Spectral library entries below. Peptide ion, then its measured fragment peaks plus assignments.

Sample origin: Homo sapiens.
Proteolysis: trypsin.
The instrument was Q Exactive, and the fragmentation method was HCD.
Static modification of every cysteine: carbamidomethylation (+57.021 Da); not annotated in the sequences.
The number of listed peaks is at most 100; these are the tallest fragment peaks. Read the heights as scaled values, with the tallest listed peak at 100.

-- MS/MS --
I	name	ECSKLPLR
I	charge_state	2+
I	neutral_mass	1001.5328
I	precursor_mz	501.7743
(101.0712;7) (102.0552;12)[a1] (110.0715;26) (112.0871;6)[imm(R-NH3)] (115.0869;5)
(116.0708;2) (120.0809;17) (129.0657;17) (129.1022;100) (129.1077;3)
(130.0861;17) (133.0427;2)[imm(C(cam))] (136.0755;13) (141.0657;2) (143.0813;6)
(143.1176;5) (147.0763;9) (147.1127;26) (158.0924;4)[y1-NH3] (159.0761;2)
(166.0609;2) (169.0971;2) (171.1128;4) (173.0917;3) (173.1286;9)
(175.1189;39)[y1] (181.0606;3) (183.0551;2) (185.0704;5) (185.0923;4)
(186.1235;6) (197.1285;5) (198.1235;5) (199.1075;5) (200.1025;2)
(201.1231;5) (207.1132;3) (209.0917;2) (211.1436;2) (212.1390;2)
(213.0864;2) (216.1340;14) (217.0815;2) (226.1183;5) (233.1287;5)
(235.1188;6) (239.6293;6) (244.0746;6) (244.1656;6) (246.1808;6)
(249.0983;5) (253.1179;4) (253.6268;7) (261.1232;5) (271.1762;2)[y2-NH3]
(272.0692;7)[b2-H2O] (272.1352;16) (272.1698;3) (275.2074;3) (286.1030;2)
(288.2030;16)[y2] (290.0796;7)[b2] (310.1689;5) (322.1802;2) (339.2380;4)[internal-KLP]
(356.1964;15) (368.2285;6)[y3-NH3] (369.2253;4) (385.2553;55)[y3] (428.2465;2)[y7-H2O++]
(437.2525;16)[y7++] (439.2524;8) (444.2574;2) (484.2552;3) (485.2712;9)
(487.1914;9)[b4-H2O] (492.7674;33)[p-H2O++] (498.3390;33)[y4] (506.2466;11) (515.2943;3)
(554.2560;5) (582.2692;5) (600.2795;12)[b5-H2O] (618.2887;2)[b5] (626.3276;2)
(626.4339;15)[y5] (643.3510;18) (646.3306;2) (653.3228;6) (708.3003;2)
(713.4647;41)[y6] (728.4379;10) (756.4348;14) (764.4163;3) (813.3492;8)
(827.5068;6) (832.3054;3) (855.5006;5) (873.5004;4)[y7] (884.3912;9)
Estimated confidence: 99%